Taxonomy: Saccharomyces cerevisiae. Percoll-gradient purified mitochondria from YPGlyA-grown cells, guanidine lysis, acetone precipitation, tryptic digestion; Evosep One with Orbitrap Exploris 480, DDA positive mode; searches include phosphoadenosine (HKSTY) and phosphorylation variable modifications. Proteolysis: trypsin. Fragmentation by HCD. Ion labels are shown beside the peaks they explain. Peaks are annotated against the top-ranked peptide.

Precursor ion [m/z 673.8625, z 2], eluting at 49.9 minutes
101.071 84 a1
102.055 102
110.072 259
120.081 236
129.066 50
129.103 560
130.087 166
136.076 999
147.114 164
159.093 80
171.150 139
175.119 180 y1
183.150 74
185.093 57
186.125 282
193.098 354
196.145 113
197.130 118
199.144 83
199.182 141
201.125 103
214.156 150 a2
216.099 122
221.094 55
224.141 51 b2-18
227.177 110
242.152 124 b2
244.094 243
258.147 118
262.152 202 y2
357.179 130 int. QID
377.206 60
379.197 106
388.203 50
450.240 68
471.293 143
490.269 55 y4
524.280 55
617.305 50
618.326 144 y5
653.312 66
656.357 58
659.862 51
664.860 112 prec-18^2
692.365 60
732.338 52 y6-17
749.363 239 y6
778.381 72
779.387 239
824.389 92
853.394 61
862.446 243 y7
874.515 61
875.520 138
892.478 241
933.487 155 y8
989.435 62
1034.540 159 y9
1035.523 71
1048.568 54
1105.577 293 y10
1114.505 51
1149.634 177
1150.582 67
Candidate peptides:
#1 QLATAIMQIDSR 99%
Mods: none | Chemical formula: C56H99N17O19S | Share of listed intensity explained: 26% | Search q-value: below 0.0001 | Organism: Saccharomyces cerevisiae | Order not shown by the fragments: Q1-L2, I9-D10